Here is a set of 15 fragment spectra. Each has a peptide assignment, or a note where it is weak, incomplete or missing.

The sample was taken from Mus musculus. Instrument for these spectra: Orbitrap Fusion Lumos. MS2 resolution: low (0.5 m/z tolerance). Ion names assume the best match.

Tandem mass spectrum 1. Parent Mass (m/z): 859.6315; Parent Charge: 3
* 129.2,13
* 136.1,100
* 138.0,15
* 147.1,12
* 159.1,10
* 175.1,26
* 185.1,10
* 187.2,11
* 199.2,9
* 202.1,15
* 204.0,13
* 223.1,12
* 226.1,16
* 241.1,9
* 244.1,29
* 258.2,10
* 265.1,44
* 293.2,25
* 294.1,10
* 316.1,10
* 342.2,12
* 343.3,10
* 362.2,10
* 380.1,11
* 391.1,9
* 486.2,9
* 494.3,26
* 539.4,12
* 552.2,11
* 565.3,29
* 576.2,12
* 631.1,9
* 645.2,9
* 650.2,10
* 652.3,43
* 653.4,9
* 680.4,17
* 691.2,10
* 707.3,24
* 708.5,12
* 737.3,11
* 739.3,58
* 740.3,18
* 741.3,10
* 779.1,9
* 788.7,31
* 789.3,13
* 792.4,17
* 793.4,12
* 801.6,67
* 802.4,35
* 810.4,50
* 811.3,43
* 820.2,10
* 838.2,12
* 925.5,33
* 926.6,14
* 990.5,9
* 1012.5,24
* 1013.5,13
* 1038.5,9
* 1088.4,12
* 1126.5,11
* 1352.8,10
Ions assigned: y1+ +R (175.1), y4+ +CSE (494.3), y5+ +A (565.3), y6+ +S (652.3), y7+ +S (739.3), y8+ +A (810.4), y9+ +D (925.5), y10+ +S (1012.5), y11+ +N (1126.5), b2+ +YE (293.2), b3+ +S (380.1), y8-H2O+ (792.4), b3-H2O+ (362.2), b21-H3PO4++ (1088.4), a2+ (265.1), Imm-Y (136.1), y6+ isotope (653.4), y7+ isotope (740.3), y9+ isotope (926.6), y10+ isotope (1013.5)
ID: YESYGMHS[Phospho]DDDANSDASSACSER (confidence 0.70); else YESY[Phospho]GMHSDDDANSDASSACSER (confidence 0.15); else YES[Phospho]YGMHSDDDANSDASSACSER (confidence 0.10)
Positional isomers that this scan does not fully resolve.

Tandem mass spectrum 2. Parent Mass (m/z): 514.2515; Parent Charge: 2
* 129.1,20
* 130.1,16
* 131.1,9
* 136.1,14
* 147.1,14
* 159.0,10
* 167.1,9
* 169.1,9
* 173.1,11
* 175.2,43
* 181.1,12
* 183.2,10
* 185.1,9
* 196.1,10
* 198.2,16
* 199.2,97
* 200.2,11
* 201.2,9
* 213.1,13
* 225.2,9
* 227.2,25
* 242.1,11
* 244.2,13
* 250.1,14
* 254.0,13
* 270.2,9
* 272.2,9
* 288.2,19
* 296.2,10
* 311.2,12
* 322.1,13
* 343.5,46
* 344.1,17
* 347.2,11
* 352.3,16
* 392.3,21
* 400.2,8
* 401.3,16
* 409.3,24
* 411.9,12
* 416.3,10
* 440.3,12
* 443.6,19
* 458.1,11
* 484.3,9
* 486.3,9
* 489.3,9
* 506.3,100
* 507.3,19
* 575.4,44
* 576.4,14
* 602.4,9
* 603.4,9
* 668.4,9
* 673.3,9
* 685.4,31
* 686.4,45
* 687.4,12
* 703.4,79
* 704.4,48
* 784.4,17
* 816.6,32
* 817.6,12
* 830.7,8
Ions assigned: y1+ +R (175.2), y2+ +F (322.1), y3+ +S (409.3), y5+ +T[Phospho]L (703.4), b4+ (506.3), y3-NH3+ (392.3), y7-H3PO4+ (816.6), b5-NH3+ (602.4), a2+ (183.2), b4+ isotope (507.3)
ID: LPNT[Phospho]LSFR (confidence 0.50); else LPNTLS[Phospho]FR (confidence 0.50)
Positional isomers that this scan does not fully resolve.

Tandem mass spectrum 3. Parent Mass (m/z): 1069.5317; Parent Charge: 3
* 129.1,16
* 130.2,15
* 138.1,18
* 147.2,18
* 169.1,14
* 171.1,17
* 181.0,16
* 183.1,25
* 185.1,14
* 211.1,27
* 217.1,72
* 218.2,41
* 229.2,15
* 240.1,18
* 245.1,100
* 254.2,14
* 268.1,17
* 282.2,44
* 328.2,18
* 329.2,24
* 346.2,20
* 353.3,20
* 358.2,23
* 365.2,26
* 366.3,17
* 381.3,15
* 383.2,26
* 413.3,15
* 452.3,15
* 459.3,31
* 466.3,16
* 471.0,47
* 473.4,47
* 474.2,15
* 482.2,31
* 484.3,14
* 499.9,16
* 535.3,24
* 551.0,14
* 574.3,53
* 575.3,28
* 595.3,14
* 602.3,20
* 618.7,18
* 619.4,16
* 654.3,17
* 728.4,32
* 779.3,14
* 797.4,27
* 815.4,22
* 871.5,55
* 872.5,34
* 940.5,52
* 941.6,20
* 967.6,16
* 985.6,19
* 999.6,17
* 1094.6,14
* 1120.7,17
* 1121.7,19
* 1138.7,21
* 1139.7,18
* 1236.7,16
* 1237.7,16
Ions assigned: y1+ +K (147.2), y3+ +QA (346.2), y4+ +L (459.3), y5+ +D (574.3), y8+ +PSI (871.5), y11+ +PTS[Phospho] (1236.7), y14++ +IDE (797.4), b2+ +VA (171.1), b3+ +P (268.1), b4+ +L (381.3), b5+ +A (452.3), b7+ +TT (654.3), b10+ +EDS (985.6), y1-H2O+ (129.1), y3-H2O+ (328.2), y3-NH3+ (329.2), y9-H3PO4+ (940.5), y9-H3PO4++ (471.0), y11-H3PO4+ (1138.7), b6-H2O+ (535.3), a3+ (240.1), a4+ (353.3), y8+ isotope (872.5), y9-H3PO4+ isotope (941.6)
ID: VAPLATTEDSLASIPFIDEPTS[Phospho]PSIDLQAK (confidence 0.95)
Mods: phosphorylation on S22

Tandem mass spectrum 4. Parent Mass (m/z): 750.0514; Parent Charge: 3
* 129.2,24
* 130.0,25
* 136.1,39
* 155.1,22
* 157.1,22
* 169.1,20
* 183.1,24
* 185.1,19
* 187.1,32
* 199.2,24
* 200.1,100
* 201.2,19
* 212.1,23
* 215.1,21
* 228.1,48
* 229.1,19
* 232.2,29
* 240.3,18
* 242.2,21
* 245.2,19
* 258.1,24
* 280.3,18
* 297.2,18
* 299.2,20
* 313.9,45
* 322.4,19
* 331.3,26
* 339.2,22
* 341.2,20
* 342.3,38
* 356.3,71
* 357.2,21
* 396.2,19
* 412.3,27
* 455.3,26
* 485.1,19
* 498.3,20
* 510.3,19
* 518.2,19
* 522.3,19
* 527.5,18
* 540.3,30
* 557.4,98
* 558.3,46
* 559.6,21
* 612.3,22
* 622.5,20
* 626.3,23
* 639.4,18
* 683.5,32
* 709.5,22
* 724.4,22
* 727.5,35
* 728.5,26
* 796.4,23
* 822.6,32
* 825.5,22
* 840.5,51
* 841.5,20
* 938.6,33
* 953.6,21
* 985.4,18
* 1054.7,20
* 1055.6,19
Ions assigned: nothing assigned
ID: no peptide assigned

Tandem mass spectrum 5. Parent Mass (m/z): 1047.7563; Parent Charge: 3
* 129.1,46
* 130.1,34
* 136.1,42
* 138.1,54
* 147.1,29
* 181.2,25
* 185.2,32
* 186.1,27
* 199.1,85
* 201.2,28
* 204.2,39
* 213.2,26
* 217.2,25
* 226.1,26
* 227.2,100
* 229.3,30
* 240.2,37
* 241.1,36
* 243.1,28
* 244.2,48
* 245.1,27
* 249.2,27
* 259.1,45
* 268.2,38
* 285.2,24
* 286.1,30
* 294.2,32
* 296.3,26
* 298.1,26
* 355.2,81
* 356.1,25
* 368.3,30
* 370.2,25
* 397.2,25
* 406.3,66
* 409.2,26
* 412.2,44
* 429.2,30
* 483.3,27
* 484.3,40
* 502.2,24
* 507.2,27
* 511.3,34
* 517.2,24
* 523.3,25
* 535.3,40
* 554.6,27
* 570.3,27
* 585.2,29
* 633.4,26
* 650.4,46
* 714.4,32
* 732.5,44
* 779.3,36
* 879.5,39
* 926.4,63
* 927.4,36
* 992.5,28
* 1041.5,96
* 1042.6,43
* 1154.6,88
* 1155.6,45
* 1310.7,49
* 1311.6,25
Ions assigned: nothing assigned
ID: no peptide assigned

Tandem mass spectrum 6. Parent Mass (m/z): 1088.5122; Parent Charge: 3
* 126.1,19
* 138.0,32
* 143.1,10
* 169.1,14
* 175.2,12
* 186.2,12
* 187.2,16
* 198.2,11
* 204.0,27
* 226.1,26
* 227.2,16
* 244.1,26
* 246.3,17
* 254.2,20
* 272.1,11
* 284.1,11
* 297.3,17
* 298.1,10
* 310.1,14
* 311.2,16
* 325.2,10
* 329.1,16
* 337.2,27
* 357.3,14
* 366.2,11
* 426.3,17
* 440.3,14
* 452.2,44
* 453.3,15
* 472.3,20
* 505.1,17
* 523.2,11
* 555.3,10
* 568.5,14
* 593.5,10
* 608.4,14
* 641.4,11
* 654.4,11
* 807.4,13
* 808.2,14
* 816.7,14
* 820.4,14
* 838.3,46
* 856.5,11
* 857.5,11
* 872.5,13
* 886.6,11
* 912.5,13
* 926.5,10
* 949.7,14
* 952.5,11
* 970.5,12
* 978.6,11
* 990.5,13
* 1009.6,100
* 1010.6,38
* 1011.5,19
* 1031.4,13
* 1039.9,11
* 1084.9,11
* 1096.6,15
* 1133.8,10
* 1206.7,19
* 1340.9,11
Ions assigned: y1+ +R (175.2), y2+ +A (246.3), y4+ +PE (472.3), y8+ (912.5), y9+ +P (1009.6), y15++ (856.5), y21++ (1133.8), b2+ +GE (187.2), b3+ +G (244.1), b4+ +L (357.3), y11-H3PO4++ (608.4), y17-H3PO4++ (886.6), b2-H2O+ (169.1), b3-H2O+ (226.1), b17-H2O++ (816.7), y21-H3PO4++ or y20++ (1084.9), y9+ isotope (1010.6)
ID: GEGLEPQAESPSVLGTPISTHS[Phospho]PPSQQPEAR (confidence 0.35); else GEGLEPQAESPSVLGTPIST[Phospho]HSPPSQQPEAR (confidence 0.30); else GEGLEPQAESPSVLGTPIS[Phospho]THSPPSQQPEAR (confidence 0.30); else GEGLEPQAESPSVLGT[Phospho]PISTHSPPSQQPEAR (confidence 0.05)
Positional isomers that this scan does not fully resolve.

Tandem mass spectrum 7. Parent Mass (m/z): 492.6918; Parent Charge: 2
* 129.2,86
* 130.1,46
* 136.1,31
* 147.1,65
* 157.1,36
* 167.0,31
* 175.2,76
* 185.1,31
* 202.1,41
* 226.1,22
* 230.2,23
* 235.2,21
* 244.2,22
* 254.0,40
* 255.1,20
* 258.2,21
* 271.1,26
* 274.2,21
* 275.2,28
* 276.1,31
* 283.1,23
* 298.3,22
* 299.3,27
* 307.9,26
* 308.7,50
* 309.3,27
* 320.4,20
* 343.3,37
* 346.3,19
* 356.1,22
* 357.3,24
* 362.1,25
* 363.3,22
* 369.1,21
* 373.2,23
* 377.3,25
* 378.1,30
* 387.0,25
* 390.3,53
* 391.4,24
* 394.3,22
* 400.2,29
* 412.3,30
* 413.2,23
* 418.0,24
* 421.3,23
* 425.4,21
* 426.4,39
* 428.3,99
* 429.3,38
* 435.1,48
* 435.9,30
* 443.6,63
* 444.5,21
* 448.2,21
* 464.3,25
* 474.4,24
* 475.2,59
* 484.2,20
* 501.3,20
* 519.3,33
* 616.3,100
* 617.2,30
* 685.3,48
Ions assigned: y1+ +R (175.2), y2+ +T (276.1), y3+ +N (390.3), y4+ +E (519.3), y5+ +P (616.3), y5++ (308.7), b2+ +SN (202.1), b3+ +S[Phospho] (369.1), y2-H2O+ (258.2), y3-NH3+ (373.2), y4-H2O+ (501.3), y6-H3PO4+ (685.3), b2-NH3+ (185.1), b3-H3PO4+ (271.1), b4-H2O+ (448.2), precursor-H3PO4++ (443.6), y5+ isotope (617.2)
ID: SNS[Phospho]PENTR (confidence 0.98)
Mods: phosphorylation on S3

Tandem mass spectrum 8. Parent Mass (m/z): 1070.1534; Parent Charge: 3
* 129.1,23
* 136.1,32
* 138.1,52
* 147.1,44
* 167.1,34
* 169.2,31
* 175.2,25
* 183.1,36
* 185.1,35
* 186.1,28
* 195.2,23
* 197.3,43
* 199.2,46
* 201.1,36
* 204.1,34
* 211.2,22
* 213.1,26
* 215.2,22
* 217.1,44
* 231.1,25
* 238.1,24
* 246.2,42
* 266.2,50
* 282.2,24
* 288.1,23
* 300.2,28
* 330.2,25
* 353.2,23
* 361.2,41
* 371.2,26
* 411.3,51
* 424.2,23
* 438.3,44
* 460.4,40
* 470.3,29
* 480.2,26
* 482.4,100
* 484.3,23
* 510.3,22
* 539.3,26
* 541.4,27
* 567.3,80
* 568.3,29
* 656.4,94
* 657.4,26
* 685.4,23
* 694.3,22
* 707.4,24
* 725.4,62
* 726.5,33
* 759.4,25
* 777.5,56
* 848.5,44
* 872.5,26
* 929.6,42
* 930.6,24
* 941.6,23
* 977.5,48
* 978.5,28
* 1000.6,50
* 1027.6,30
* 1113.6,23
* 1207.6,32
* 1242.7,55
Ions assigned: nothing assigned
ID: no peptide assigned

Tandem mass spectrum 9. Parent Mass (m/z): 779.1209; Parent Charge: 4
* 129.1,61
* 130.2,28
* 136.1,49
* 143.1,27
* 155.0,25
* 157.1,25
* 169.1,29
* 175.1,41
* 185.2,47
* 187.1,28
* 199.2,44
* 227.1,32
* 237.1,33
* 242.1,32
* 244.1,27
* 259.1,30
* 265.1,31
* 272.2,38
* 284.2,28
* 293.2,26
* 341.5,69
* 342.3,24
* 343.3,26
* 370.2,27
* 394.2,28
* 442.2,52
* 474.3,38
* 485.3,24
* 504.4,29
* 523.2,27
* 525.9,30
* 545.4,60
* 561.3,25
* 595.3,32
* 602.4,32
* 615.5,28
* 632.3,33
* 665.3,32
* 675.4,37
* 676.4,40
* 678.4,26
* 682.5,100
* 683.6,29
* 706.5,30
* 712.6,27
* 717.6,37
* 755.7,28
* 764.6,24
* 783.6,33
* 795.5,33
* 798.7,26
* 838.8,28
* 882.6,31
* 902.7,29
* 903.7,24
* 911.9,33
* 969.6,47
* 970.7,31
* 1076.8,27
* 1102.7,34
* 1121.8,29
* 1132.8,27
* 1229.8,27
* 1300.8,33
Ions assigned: y1+ +R (175.1), y4+ +SVL (474.3), y5+ +A (545.4), y6+ +H (682.5), y7+ +L (795.5), y8+ +S (882.6), y9+ +S (969.6), y9++ (485.3), y11+ +FL (1229.8), y11++ (615.5), y12+ +A (1300.8), y14++ +HQ (783.6), y16++ +QQ (911.9), y20++ (1132.8), y20+++ (755.7), y21+++ +E (798.7), y1-H2O+ (157.1), y3-NH3+ (370.2), y16-H2O++ (902.7), b2-H2O+ (185.2), b3-H2O+ (272.2), Imm-Y (136.1), y6+ isotope (683.6), y9+ isotope (970.7)
ID: SDSS[Phospho]TYELDTIQQHQAFLSSLHASVLR (confidence 0.25); else SDSST[Phospho]YELDTIQQHQAFLSSLHASVLR (confidence 0.25); else SDSSTYELDT[Phospho]IQQHQAFLSSLHASVLR (confidence 0.15); else S[Phospho]DSSTYELDTIQQHQAFLSSLHASVLR (confidence 0.15); else something else (confidence 0.20)
Positional isomers that this scan does not fully resolve.

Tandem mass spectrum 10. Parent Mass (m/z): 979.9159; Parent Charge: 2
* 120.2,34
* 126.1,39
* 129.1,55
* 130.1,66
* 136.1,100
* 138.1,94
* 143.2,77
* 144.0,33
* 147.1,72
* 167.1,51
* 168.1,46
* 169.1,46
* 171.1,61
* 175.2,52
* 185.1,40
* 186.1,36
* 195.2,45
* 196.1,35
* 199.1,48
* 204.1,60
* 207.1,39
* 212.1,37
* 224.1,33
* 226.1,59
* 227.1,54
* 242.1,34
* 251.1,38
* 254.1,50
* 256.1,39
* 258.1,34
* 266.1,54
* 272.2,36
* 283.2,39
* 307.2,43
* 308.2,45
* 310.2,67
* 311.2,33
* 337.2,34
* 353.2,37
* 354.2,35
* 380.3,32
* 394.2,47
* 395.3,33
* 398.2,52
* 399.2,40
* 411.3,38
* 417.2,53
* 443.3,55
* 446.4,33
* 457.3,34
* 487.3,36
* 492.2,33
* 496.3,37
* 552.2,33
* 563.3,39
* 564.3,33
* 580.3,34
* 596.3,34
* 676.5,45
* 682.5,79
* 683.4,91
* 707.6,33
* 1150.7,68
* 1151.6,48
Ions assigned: nothing assigned
ID: unknown

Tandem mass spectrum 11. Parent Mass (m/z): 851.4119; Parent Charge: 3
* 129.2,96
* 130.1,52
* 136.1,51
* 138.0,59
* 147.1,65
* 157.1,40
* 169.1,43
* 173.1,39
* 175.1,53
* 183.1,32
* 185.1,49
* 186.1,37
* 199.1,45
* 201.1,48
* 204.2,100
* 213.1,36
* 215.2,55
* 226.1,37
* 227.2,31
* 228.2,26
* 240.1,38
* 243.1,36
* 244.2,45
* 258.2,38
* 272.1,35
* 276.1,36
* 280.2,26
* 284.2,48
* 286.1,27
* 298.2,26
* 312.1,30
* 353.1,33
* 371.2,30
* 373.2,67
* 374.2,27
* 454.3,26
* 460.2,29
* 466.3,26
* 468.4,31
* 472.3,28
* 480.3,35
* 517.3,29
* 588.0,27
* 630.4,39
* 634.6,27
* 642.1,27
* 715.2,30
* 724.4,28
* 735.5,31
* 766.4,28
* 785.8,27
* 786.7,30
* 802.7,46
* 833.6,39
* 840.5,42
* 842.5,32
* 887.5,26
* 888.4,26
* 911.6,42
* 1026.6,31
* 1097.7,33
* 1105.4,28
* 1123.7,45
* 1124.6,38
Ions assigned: y1+ +K (147.1), y2+ +E (276.1), y3+ +P (373.2), y4+ +S (460.2), y5+ +G (517.3), y6+ +L (630.4), y8+ +PL (840.5), y9+ +A (911.6), y10+ +D (1026.6), y11+ +P (1123.7), b2+ +LE (243.1), b3+ +Q (371.2), b4+ +T (472.3), y1-H2O+ (129.2), b4-H2O+ (454.3), b11-H2O++ (642.1), a2+ (215.2), b12++ or b13-H3PO4++ (715.2), y11+ isotope (1124.6)
ID: LEQTPVRDPS[Phospho]PEPDAPLLGSPEK (confidence 0.85); else LEQT[Phospho]PVRDPSPEPDAPLLGSPEK (confidence 0.15)
Positional isomers that this scan does not fully resolve.
Mods: phosphorylation on S10

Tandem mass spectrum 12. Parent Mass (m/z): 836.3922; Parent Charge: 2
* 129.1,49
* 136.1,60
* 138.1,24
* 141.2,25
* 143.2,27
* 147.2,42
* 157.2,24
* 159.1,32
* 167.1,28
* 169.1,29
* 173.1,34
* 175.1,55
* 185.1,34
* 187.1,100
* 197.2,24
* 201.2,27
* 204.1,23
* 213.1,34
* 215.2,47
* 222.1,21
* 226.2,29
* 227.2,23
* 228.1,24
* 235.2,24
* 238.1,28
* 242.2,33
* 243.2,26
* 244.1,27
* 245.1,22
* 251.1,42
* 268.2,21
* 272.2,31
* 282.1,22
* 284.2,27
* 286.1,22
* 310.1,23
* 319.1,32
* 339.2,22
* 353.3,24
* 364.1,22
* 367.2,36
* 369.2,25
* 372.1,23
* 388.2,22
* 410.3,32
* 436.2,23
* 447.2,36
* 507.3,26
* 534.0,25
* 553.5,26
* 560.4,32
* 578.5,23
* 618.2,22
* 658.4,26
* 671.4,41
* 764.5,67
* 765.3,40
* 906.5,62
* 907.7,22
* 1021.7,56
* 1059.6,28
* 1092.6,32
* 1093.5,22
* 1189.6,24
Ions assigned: y1+ +R (175.1), y3+ +GS (319.1), y4+ +Q (447.2), y5+ +L (560.4), y7+ +GF (764.5), y9+ +AA (906.5), y10+ +D (1021.7), y11+ +A (1092.6), y12+ +P (1189.6), b2+ +TL (215.2), y1-H2O+ (157.2), y2-H2O+ (244.1), b2-H2O+ (197.2), b6-H3PO4+ (553.5), a2+ (187.1), y7+ isotope (765.3), y9+ isotope (907.7), y11+ isotope (1093.5)
ID: TLTS[Phospho]PADAAGFLQGSR (confidence 0.60); else TLT[Phospho]SPADAAGFLQGSR (confidence 0.35)
Positional isomers that this scan does not fully resolve.

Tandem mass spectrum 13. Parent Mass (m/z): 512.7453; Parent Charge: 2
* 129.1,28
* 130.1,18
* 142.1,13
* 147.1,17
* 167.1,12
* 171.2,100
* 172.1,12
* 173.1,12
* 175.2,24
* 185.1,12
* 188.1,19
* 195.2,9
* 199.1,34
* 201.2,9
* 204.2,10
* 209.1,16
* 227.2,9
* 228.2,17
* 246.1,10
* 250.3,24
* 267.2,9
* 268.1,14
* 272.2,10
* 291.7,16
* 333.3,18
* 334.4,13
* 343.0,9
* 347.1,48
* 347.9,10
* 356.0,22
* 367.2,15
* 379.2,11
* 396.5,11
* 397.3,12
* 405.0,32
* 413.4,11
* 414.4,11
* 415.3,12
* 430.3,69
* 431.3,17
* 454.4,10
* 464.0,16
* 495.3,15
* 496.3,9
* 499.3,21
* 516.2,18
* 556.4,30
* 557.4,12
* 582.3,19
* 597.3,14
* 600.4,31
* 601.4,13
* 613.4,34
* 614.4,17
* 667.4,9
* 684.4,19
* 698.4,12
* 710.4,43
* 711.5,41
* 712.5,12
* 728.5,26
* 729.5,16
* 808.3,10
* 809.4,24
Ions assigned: y1+ +R (175.2), y2+ +A (246.1), y3+ +S (333.3), y4+ +P (430.3), y5+ +S[Phospho] (597.3), y6+ +T (698.4), b2+ +VV (199.1), y2-H2O+ (228.2), y5-H3PO4+ (499.3), y6-H3PO4+ (600.4), y7-H3PO4+ (728.5), a2+ (171.2), precursor-H3PO4++ (464.0), y4+ isotope (431.3), y6-H3PO4+ isotope (601.4), y7-H3PO4+ isotope (729.5)
ID: VVQTS[Phospho]PSAR (confidence 0.99)
Mods: phosphorylation on S5

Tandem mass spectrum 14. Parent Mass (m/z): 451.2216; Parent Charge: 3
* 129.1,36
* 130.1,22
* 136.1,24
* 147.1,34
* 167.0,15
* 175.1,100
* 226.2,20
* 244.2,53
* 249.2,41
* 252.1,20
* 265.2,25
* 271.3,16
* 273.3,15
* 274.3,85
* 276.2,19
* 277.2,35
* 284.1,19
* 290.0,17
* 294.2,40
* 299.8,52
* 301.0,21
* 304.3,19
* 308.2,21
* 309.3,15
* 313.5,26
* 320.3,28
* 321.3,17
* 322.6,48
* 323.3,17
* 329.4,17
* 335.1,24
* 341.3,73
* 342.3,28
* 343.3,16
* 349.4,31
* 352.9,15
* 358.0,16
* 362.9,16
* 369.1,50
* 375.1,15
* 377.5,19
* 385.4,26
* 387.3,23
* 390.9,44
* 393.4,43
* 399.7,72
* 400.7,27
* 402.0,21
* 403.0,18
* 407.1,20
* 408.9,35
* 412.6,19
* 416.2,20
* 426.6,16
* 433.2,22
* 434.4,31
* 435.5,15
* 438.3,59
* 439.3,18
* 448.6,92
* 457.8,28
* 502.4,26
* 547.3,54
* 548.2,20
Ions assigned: y1+ +K (147.1), y2+ +P (244.2), y3+ +P (341.3), y4+ +P (438.3), b2+ +HR (294.2), y1-H2O+ (129.1), b2-H2O+ (276.2), b5-H3PO4+ (547.3), b5-H3PO4++ (274.3), b8-H3PO4++ (408.9), y4+ isotope (439.3), b5-H3PO4+ isotope (548.2)
ID: HRPSS[Phospho]PATPPPK (confidence 0.75); else HRPS[Phospho]SPATPPPK (confidence 0.20)
Positional isomers that this scan does not fully resolve.

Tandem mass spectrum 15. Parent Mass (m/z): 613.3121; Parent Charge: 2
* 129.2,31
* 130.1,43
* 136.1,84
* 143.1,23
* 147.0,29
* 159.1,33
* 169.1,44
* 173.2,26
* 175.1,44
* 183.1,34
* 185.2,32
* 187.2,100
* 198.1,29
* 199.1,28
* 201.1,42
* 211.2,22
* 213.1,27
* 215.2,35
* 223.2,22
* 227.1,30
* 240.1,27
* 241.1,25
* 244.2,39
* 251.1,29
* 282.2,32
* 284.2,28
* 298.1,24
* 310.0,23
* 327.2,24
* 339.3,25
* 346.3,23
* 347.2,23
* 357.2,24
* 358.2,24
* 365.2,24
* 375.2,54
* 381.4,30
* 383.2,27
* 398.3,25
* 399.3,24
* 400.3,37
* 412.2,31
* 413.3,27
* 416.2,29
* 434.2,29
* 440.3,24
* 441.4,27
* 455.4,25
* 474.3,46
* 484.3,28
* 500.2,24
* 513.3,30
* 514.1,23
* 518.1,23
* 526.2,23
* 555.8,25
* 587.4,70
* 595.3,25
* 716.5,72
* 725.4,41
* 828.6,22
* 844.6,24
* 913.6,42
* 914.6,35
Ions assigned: y1+ +R (175.1), y3+ +SL (375.2), y4+ +V (474.3), y5+ +L (587.4), y6+ +E (716.5), y7+ +Q (844.6), b2+ +TL (215.2), y3-NH3+ (358.2), y8-H3PO4+ (913.6), b3-H3PO4+ (284.2), b4-H3PO4+ (412.2), a2+ (187.2)
ID: TLS[Phospho]QELVSLR (confidence 0.98)
Mods: phosphorylation on S3